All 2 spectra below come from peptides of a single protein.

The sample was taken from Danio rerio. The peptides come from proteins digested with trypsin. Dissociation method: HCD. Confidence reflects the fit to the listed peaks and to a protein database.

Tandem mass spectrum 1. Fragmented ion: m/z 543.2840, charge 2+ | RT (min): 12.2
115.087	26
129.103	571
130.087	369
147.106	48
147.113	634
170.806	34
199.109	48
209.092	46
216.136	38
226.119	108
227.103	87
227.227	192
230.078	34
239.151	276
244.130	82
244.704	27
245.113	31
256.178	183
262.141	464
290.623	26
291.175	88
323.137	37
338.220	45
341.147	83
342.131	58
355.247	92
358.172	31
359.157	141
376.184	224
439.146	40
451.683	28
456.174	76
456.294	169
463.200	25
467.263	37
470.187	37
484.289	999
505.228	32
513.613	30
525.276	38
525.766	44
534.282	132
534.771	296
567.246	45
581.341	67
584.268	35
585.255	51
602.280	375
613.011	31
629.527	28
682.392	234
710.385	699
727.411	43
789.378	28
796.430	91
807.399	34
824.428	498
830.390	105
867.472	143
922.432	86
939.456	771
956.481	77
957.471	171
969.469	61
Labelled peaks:
ion	m/z
b4	484.29
b8	939.46
b6	710.39
y1	147.11
y1-H2O	129.10
b7	824.43
y2	262.14
y5	602.28
y1-NH3	130.09
prec-NH3(2+)	534.77
b2-NH3	239.15
a6	682.39
y3	376.18
b2	256.18
a4	456.29
y3-NH3	359.16
prec-H2O(2+)	534.28
y7	830.39
b3	355.25
a7	796.43
b5(2+)	291.18
int(EP)	227.10
b8-NH3	922.43
int(PEN)	341.15
y2-H2O	244.13
int(PEND)	456.17
b5	581.34
y8-NH3	969.47
y5-NH3	585.26
int(EP-CO)	199.11
int(EP-H2O)	209.09
b3-NH3	338.22
b4-NH3	467.26
int(EPEN)	470.19
int(PEN-H2O)	323.14
y5-H2O	584.27
b7-NH3	807.40
int(ND)	230.08
y4	505.23
y2-NH3	245.11
y3-H2O	358.17
What it could be:
- VRVEPENDK | very strong, 99%

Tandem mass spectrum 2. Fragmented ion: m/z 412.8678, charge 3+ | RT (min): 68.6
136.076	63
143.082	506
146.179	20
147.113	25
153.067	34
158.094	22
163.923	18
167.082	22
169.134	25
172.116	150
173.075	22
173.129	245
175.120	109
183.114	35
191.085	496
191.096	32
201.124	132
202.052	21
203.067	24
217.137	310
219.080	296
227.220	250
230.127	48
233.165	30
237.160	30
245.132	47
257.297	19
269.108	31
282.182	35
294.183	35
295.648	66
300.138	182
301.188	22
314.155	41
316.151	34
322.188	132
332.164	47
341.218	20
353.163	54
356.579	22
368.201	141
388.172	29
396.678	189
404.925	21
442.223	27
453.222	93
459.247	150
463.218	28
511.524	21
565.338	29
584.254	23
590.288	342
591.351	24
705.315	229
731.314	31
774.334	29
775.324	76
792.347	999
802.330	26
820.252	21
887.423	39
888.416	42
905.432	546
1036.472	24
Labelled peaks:
ion	m/z
y6	792.35
y7	905.43
int(SM-CO)	191.09
y4	590.29
int(ML-CO)	217.14
int(SM)	219.08
a2	173.13
y5	705.32
y6(2+)	396.68
y3	459.25
b2	201.12
y2	322.19
y1	175.12
y7(2+)	453.22
y6-NH3	775.32
y4(2+)	295.65
y5(2+)	353.16
y3(2+)	230.13
int(ML)	245.13
b3	332.16
b3-H2O	314.16
y7-H2O	887.42
b2-H2O	183.11
int(LSD)	316.15
int(MH)	269.11
y6-H2O	774.33
y3-NH3	442.22
int(SD)	203.07
y8	1036.47
y1-NH3	158.09
What it could be:
- ISMLSDMHFR | very strong, 99%

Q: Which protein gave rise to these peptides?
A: KH domain containing RNA-binding protein FMR1 (fmr1, Q9DF20).

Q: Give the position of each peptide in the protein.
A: ISMLSDMHFR (181-190), VRVEPENDK (316-324).

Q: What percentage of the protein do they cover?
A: 19 of 569 amino acid residues (3%).